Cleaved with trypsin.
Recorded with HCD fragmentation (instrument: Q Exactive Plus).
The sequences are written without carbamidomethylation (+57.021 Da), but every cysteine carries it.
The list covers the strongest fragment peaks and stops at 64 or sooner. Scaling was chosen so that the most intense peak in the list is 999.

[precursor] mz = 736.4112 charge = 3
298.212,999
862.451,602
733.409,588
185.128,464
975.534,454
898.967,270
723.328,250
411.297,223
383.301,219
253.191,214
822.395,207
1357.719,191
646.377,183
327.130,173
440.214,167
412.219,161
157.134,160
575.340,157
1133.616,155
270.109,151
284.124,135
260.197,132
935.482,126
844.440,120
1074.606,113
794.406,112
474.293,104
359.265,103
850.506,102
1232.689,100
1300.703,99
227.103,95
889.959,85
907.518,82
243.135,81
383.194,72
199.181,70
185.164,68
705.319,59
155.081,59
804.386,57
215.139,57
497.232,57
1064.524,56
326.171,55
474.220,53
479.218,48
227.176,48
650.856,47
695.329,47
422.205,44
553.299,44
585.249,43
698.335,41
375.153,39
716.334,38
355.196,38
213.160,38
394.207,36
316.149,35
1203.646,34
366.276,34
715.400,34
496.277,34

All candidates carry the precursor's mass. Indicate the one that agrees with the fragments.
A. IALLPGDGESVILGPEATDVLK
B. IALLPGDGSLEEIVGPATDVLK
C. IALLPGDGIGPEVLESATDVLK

C, sequence IALLPGDGIGPEVLESATDVLK. b and y ions that find a matching peak: 9 for A, 9 for B and 21 for C.

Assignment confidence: confident
Annotated peaks: internal-PG 155.081, a2 157.134, b2 185.128, internal-VL-28 185.164, internal-LL-28 199.181, internal-VL 213.160, internal-LE-28 215.139, internal-PE 227.103, internal-LL 227.176, internal-LE 243.135, y2 260.197, internal-PGD 270.109, internal-GPE 284.124, b3 298.212, internal-TDV 316.149, internal-PEV 326.171, internal-PGDG 327.130, y3 359.265, internal-SATD 375.153, internal-LPGD 383.194, a4 383.301, b4 411.297, internal-PGDGI 440.214, y4 474.293, internal-PGDGIG 497.232, y5 575.340, y6 646.377, y12^2+ 650.856, y7-18 715.400, y7 733.409, y8-18 844.440, b9 850.506, y8 862.451, y18-18^2+ 889.959, y18^2+ 898.967, b10 907.518, y9 975.534, y10 1074.606, b12 1133.616, y11 1203.646, b13 1232.689, y12 1300.703, y13 1357.719